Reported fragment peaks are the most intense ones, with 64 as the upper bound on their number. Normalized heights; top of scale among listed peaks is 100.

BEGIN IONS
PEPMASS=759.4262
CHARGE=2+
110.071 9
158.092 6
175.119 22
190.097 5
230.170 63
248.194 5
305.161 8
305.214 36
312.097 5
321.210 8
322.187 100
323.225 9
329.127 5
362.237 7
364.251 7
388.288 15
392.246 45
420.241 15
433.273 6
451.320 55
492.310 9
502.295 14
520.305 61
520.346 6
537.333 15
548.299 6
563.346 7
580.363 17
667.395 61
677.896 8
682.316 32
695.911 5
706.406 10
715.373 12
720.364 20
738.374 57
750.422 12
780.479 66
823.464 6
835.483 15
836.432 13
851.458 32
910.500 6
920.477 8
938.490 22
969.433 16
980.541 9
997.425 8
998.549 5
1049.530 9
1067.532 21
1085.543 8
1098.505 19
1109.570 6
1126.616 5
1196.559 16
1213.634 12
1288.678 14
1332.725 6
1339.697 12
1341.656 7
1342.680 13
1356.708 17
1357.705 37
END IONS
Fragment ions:
451.320,y1
580.363,y2
667.395,y3
780.479,y4
998.549,y5
1126.616,y6
392.246,b1
520.305,b2
738.374,b3
851.458,b4
938.490,b5
1067.532,b6
980.541,y5-H2O
1109.570,y6-NH3
502.295,b2-H2O
720.364,b3-H2O
920.477,b5-H2O
1049.530,b6-H2O
364.251,a1
492.310,a2
823.464,a4
910.500,a5
750.422,precursor-H2O 2+
305.214,tag ion
First choice: [TMTpro]-SQW[Dioxidation]LSEK[TMTpro]
Confidence: 90%
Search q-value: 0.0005

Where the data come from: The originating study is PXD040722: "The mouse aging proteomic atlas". Species sampled: Mus musculus. Tissue pulverised in liquid nitrogen; whole-tissue lysate in Laemmli buffer or low-soluble fraction after SDS/water washes; S-Trap trypsin digestion, TMT16plex labelling, high-pH RP fractionation; nano-LC C18 on Orbitrap Fusion Lumos, positive DDA. Experimental condition: strain: C57BL/6J; genotype: wild type; mixed in run: ages 6, 15, 24 and 30 months. Digestion: trypsin. MS instrument: Orbitrap Fusion Lumos.